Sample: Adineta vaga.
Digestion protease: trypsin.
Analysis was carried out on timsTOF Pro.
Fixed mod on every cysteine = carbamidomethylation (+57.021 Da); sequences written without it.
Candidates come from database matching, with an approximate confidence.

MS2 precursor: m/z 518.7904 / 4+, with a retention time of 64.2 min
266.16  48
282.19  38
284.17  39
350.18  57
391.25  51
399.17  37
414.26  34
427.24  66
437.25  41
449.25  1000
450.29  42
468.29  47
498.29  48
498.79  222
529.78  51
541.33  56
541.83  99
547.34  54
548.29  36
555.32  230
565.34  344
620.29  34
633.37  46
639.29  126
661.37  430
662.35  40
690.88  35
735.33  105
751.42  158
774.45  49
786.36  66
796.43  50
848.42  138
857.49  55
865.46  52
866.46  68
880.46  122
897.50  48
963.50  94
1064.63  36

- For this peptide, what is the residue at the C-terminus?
  The residue is lysine (K).

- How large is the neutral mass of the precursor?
  The neutral mass is 2071.132 Da, from (m/z − 1.00728) × 4.

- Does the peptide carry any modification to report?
  The answer is no.

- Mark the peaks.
  284.17 (y2) | 468.29 (y4) | 565.34 (y5) | 751.42 (y6) | 866.46 (y7) | 963.50 (y8) | 414.26 (b3) | 897.50 (b8) | 449.25 (b8²⁺) | 498.79 (b9²⁺) | 555.32 (b10²⁺) | 661.37 (b12²⁺) | 266.16 (y2-H2O) | 450.29 (y4-H2O) | 880.46 (b8-NH3) | 399.17 (internal-PDW)

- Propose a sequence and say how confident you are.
  TRRPSLADVIPDWPALHK
Confidence: firm, 99%

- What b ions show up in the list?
  b3, b8, b9, b10 and b12.

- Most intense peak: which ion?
  The peak at m/z 449.25 is assigned to b8²⁺, which represents the first 8 residues (TRRPSLAD), charge 2+.

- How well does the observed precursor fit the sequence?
  Calculation gives m/z 518.7904, hence an error of -0.1 ppm.

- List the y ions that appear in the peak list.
  y2, y4, y5, y6, y7 and y8.